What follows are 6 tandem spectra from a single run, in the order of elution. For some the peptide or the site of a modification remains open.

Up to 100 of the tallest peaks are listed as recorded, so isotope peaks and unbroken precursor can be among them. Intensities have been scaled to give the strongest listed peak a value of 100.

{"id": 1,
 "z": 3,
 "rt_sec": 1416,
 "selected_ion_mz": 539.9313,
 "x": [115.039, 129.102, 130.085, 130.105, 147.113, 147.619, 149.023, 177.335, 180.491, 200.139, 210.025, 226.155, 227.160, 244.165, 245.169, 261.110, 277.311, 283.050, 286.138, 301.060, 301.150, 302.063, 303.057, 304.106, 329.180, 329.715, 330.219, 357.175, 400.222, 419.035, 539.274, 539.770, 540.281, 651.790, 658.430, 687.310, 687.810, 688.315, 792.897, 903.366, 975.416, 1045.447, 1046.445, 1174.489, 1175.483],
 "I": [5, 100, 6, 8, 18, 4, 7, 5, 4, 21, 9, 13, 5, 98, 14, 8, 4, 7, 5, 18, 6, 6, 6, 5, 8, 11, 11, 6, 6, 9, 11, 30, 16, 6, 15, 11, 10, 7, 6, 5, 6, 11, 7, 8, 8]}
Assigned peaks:
147.11  y1+ +K
244.17  y2+ +P
200.14  b2+ +AK
329.18  b3+ +E
400.22  b4+ +A
687.31  b14++
129.10  y1-H2O+
130.09  y1-NH3+
226.16  y2-H2O+
301.15  internal KGD
130.11  y1-H2O+ iso1
227.16  y2-H2O+ iso1
245.17  y2+ iso1
687.81  b14++ iso1
688.32  b14++ iso2
Sequence: AKEAAESEDAAKGDPK via the M+1 peak [high]

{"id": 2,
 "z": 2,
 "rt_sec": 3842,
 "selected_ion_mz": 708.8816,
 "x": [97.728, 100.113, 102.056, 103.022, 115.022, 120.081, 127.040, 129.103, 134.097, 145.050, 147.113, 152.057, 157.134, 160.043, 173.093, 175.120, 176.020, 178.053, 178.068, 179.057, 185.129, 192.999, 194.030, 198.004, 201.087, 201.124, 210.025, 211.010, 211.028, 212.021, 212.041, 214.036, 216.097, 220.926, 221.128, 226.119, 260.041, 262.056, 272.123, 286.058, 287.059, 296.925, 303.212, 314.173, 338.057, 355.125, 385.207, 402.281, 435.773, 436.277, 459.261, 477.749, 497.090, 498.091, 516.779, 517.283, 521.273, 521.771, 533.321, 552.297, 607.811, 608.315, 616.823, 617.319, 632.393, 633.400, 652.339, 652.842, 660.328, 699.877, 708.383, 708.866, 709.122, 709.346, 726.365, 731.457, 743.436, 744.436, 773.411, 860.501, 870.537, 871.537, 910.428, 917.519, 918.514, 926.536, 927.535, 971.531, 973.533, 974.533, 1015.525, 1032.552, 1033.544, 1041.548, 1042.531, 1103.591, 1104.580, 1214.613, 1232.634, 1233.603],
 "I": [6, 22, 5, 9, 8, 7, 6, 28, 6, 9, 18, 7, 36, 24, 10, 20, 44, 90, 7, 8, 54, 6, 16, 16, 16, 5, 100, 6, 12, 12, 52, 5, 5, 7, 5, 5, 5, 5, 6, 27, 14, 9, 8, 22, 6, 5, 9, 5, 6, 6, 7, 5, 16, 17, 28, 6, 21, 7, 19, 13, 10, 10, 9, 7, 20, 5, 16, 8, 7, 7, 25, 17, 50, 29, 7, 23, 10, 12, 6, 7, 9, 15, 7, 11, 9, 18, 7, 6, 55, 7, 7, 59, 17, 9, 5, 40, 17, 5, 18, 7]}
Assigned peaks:
175.12  y1+ +R
303.21  y2+ +K
402.28  y3+ +V
533.32  y4+ +M
632.39  y5+ +V
731.46  y6+ +V
860.50  y7+ +E
917.52  y8+ +G
459.26  y8++
1032.55  y9+ +N[Deamidated]
516.78  y9++
1103.59  y10+ +A
552.30  y10++
1232.63  y11+ +E
616.82  y11++
652.34  y12++ +A
185.13  b2+ +LA
314.17  b3+ +E
385.21  b4+ +A
1015.53  y9-NH3+
1214.61  y11-H2O+
607.81  y11-H2O++
608.32  y11-NH3++
157.13  a2+
699.88  precursor-H2O++
272.12  internal AEA
102.06  imm E
517.28  y9++ iso1
617.32  y11++ iso1
633.40  y5+ iso1
652.84  y12++ iso1
Sequence: LAEAN[Deamidated]GEVVMVKR [very high]

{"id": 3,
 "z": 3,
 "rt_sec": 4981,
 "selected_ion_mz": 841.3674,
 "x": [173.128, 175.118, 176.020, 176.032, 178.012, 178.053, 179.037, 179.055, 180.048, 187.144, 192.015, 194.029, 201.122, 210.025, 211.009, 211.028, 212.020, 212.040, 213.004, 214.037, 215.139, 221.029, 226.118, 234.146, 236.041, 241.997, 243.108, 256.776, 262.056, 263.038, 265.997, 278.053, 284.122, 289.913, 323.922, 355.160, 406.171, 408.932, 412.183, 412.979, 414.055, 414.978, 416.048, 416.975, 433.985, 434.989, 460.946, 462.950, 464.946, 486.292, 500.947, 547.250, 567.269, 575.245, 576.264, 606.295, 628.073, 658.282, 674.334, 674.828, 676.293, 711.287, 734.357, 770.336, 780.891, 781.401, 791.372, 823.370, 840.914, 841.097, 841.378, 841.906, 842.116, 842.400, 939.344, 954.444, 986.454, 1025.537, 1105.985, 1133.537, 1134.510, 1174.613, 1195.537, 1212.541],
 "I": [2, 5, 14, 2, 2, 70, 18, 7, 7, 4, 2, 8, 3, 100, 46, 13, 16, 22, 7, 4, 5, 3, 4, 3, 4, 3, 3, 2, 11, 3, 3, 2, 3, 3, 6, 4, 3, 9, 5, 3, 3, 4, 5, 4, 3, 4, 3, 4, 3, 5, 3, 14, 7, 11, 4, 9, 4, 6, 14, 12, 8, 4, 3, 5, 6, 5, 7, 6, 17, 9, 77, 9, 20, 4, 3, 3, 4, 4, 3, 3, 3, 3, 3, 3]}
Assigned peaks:
175.12  y1+ +R
606.30  y5+
734.36  y7+ +GA
791.37  y8+ +G
954.44  y9+ +Y
1212.54  y12+ +NSG
243.11  b2+ +NQ
406.17  b3+ +Y
Sequence: NQYYNNNGNGGINSGYGGAPGYNR via the M+1 peak [low]; else NQYYNNNGN[Deamidated]GGINSGYGGAPGYNR [very low]; else NQYYNNN[Deamidated]GNGGINSGYGGAPGYNR [very low]
A deamidated peptide is hard to tell from a heavier isotope of the unmodified one.

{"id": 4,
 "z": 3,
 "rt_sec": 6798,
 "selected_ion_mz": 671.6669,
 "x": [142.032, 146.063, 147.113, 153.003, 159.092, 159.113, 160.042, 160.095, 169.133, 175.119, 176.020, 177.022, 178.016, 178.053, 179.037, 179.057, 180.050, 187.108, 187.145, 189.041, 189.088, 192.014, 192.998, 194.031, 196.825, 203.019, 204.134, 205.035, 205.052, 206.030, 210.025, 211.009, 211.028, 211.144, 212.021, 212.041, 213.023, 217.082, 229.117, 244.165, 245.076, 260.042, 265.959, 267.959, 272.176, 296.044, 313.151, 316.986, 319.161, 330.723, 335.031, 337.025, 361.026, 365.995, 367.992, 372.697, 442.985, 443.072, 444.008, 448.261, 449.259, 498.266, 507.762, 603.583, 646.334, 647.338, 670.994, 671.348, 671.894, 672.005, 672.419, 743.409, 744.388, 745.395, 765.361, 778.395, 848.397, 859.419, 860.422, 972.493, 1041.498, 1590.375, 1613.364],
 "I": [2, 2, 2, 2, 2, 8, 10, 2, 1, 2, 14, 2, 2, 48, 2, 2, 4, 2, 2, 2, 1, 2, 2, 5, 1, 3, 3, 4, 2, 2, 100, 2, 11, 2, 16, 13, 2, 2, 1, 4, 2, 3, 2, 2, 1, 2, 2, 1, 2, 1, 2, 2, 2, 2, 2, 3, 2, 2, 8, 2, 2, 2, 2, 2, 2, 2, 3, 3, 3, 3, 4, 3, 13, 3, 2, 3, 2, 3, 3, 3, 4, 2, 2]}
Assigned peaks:
147.11  y1+ +K
204.13  y2+ +G
319.16  y3+ +N[Deamidated]
647.34  y6+ +TNL
744.39  y7+ +P
372.70  y7++
859.42  y8+ +D
972.49  y9+ +L
1041.50  b9+
187.11  y2-NH3+
745.40  y7+ iso1
860.42  y8+ iso1
Sequence: LKFATDDSYLDPTNLN[Deamidated]GK [high]

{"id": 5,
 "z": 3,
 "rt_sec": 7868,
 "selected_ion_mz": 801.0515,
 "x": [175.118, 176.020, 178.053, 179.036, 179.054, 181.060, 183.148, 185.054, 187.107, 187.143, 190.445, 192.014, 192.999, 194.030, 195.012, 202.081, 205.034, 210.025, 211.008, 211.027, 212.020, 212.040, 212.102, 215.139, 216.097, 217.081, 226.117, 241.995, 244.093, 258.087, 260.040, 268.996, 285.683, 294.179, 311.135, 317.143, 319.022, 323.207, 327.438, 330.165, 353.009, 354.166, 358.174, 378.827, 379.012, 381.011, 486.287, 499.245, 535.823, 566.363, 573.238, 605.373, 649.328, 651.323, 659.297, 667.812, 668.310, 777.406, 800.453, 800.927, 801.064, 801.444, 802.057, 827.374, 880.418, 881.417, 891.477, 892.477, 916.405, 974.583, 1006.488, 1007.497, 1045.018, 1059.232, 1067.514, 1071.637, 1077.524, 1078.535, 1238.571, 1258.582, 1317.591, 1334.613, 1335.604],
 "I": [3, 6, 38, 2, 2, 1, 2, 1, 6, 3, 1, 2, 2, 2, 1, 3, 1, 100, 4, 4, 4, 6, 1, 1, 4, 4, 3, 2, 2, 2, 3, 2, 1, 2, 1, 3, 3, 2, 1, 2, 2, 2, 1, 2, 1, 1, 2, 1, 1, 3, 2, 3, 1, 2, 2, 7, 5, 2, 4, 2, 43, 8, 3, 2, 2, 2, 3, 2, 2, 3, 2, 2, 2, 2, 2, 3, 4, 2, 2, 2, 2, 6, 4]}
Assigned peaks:
175.12  y1+ +R
605.37  y5+
891.48  y8+ +NGD
1006.49  y9+ +D
1077.52  y10+ +A
1334.61  y12+ +PC[Carbamidomethyl]
667.81  y12++
216.10  b2+ +SQ
317.14  b3+ +T
1317.59  y12-NH3+
659.30  y12-NH3++
668.31  y12++ iso1
892.48  y8+ iso1
1007.50  y9+ iso1
1078.54  y10+ iso1
Sequence: SQTPQYFLTPC[Carbamidomethyl]ADNGDFAVLR via the M+1 peak [high]

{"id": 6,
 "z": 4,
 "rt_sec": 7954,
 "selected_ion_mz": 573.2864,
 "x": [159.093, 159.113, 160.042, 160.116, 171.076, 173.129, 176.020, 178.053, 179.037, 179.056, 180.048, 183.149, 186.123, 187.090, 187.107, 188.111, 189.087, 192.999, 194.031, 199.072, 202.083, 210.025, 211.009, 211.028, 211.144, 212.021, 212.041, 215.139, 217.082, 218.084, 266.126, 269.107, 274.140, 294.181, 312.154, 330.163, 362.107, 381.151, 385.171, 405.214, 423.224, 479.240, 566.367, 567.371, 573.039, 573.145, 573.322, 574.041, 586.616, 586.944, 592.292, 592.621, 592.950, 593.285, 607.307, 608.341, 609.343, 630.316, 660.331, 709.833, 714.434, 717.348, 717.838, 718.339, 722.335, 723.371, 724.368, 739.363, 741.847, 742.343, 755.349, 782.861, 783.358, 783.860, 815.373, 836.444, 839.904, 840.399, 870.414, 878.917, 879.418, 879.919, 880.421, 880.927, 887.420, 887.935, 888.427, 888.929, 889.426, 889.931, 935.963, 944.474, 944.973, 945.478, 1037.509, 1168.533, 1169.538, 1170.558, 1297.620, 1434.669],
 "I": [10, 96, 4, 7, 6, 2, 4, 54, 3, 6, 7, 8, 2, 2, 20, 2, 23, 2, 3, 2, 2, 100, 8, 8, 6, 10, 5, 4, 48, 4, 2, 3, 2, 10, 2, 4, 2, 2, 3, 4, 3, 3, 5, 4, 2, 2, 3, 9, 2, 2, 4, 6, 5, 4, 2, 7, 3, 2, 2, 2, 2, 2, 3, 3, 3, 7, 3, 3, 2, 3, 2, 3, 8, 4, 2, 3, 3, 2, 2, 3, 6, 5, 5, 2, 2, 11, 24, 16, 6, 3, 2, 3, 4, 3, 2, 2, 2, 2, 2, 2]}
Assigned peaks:
294.18  y2+ +FK
423.22  y3+ +E
608.34  y5+ +GK
717.35  y11++
782.86  y12++ +M
887.94  y14++ +PI
592.29  y14+++
944.47  y15++ +L
187.11  b2+ +SV
274.14  b3+ +S
870.41  b15++
405.21  y3-H2O+
878.92  y14-H2O++
879.42  y14-NH3++
935.96  y15-NH3++
385.17  b4-H2O+
159.11  a2+
381.15  internal HQD
607.31  internal PIMHQ
722.34  internal PIMHQD
159.09  imm W
160.12  a2+ iso1
188.11  b2+ iso1
609.34  y5+ iso1
879.92  y14-NH3++ iso1
880.42  y14-NH3++ iso2
880.93  y14-NH3++ iso3
944.97  y15++ iso1
945.48  y15++ iso2
Sequence: SVSELPIMHQDW[Dioxidation]LNGKEFK [moderate]; else SVSELPIM[Dioxidation]HQDWLNGKEFK [very low]
These differ only in where the modification sits.

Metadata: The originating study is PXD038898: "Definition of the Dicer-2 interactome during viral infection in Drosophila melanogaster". Organism: Drosophila melanogaster. Sample details: material: whole adult flies; extract: anti-GFP immunoprecipitate. Digested with trypsin. The measurements were made on Q Exactive.